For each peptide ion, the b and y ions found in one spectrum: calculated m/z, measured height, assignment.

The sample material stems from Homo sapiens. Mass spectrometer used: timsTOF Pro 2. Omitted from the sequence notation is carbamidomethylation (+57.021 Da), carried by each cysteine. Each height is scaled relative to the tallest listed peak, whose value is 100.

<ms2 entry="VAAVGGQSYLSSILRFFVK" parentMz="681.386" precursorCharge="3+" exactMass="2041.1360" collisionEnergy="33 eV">
<mz>197.128 242.150 341.218 398.240 540.318 583.320 605.371 686.903 696.419 730.419 794.448 809.503 822.959 833.415 851.470 901.004 922.587 936.523 972.041 1009.619 1096.651 1209.735 1372.799</mz>
<h>29 37 97 23 41 38 61 52 15 5 36 15 100 13 87 56 30 47 66 76 21 4 33</h>
<label>"y3^2" "b3" "b4" "b5" "y4" "b7" "y10^2" "y11^2" "y5" "y12^2" "y13^2" "y6" "y14^2" "b9" "y15^2" "y16^2" "y7" "y17^2" "y18^2" "y8" "y9" "y10" "y11"</label>
</ms2>

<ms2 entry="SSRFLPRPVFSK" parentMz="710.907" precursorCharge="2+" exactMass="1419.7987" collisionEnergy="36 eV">
<mz>331.172 381.213 577.334 591.325 830.488 844.479 943.572 1090.641</mz>
<h>51 13 100 42 11 40 46 18</h>
<label>"b3" "y3" "y5" "b5" "y7" "b7" "y8" "y9"</label>
</ms2>

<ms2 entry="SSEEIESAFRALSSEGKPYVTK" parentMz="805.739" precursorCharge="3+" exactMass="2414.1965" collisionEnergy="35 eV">
<mz>304.114 347.229 433.157 504.772 546.241 604.283 607.345 640.348 660.825 675.283 704.341 718.399 735.440 747.857 762.315 791.933 792.461 827.452 833.352 870.968 904.937 921.504 935.489 980.421 992.031 1008.536 1056.552 1084.529 1095.568 1121.073 1135.053 1136.522 1207.559 1208.652 1320.643 1623.750</mz>
<h>45 32 36 41 26 43 37 31 43 51 49 38 22 27 31 41 43 30 25 61 26 27 31 25 100 33 26 7 28 33 48 39 33 3 22 30</h>
<label>"b3" "y3" "b4" "y9^2" "b5" "b11^2" "y5" "y12^2" "b12^2" "b6" "b13^2" "y13^2" "y6" "b14^2" "b7" "y14^2" "y7" "y15^2" "b8" "y16^2" "b17^2" "y8" "y17^2" "b9" "y18^2" "y9" "y19^2" "b20^2" "y10" "y20^2" "b21^2" "b10" "b11" "y11" "b12" "b15"</label>
</ms2>

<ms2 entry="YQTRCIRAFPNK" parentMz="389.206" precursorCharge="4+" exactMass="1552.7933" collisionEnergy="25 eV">
<mz>261.156 358.208 366.711 393.177 489.751 503.269 525.269 549.278 576.314 598.803 631.843 704.351 845.499</mz>
<h>28 80 64 46 57 100 35 84 97 89 64 27 46</h>
<label>"y2" "y3" "y6^2" "b3" "b7^2" "y8^2" "b8^2" "b4" "y5" "b9^2" "y10^2" "b11^2" "y7"</label>
</ms2>

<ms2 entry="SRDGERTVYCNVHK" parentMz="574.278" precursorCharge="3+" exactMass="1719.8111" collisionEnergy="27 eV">
<mz>284.172 653.322 681.833 719.331 739.346 787.860 820.377</mz>
<h>56 71 97 100 97 71 68</h>
<label>"y2" "y10^2" "y11^2" "b12^2" "y12^2" "b13^2" "y6"</label>
</ms2>

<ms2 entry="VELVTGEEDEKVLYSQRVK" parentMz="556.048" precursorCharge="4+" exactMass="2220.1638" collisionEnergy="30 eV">
<mz>229.118 342.202 390.722 402.282 441.271 530.341 560.846 599.340 617.373 625.367 682.880 728.383 747.402 780.436 802.906 811.923 840.434 890.957 893.520 910.452 940.492 992.589 1120.684 1249.726</mz>
<h>39 31 32 32 30 18 27 24 17 24 33 21 40 51 26 30 33 100 32 24 15 21 14 5</h>
<label>"b2" "b3" "y6^2" "y3" "b4" "y4" "y9^2" "b6" "y5" "y10^2" "y11^2" "b7" "y12^2" "y6" "b14^2" "y13^2" "y14^2" "y15^2" "y7" "b16^2" "y16^2" "y8" "y9" "y10"</label>
</ms2>

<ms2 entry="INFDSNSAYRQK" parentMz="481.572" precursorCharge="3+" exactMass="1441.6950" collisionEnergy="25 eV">
<mz>376.706 477.244 534.757 594.336 608.291 665.313 665.373 752.405 866.448 1068.507</mz>
<h>47 47 88 11 100 44 23 34 38 38</h>
<label>"y6^2" "y8^2" "y9^2" "y4" "y10^2" "y11^2" "y5" "y6" "y7" "y9"</label>
</ms2>

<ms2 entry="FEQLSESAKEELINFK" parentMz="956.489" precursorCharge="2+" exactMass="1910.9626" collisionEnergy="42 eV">
<mz>294.181 408.224 518.261 521.308 605.293 734.336 821.368 1020.572 1091.609 1178.642 1391.669 1394.716 1504.753</mz>
<h>66 83 27 66 63 80 44 94 97 74 35 100 29</h>
<label>"y2" "y3" "b4" "y4" "b5" "b6" "b7" "y8" "y9" "y10" "b12" "y12" "b13"</label>
</ms2>

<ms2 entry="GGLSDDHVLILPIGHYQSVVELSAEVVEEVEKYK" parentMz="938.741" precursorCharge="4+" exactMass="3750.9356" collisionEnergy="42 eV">
<mz>310.176 438.271 504.261 512.271 560.803 567.314 626.327 661.846 665.872 666.382 682.279 705.362 761.904 781.348 795.425 826.425 844.444 875.959 894.432 908.473 924.467 925.493 951.989 969.009 1001.523 1007.516 1023.536 1033.039 1051.057 1114.570 1115.579 1122.604 1172.121 1183.100 1211.610 1215.637 1217.652 1251.155 1251.647 1315.677 1316.679 1365.211 1409.716 1522.800</mz>
<h>25 34 84 49 48 23 47 40 65 40 60 44 4 68 33 28 49 41 25 40 79 100 19 73 65 29 61 55 60 59 39 26 57 35 26 20 46 55 10 27 35 47 38 13</h>
<label>"y2" "y3" "b10^2" "y8^2" "b11^2" "y4" "y10^2" "y11^2" "b13^2" "y5" "b7" "y12^2" "y13^2" "b8" "y6" "y14^2" "b16^2" "y15^2" "b9" "b17^2" "y7" "y16^2" "b18^2" "y17^2" "b19^2" "b10" "y8" "y18^2" "b20^2" "y19^2" "b21^2" "y9" "b22^2" "y20^2" "y21^2" "b23^2" "b12" "b24^2" "y10" "b25^2" "y23^2" "b26^2" "y12" "y13"</label>
</ms2>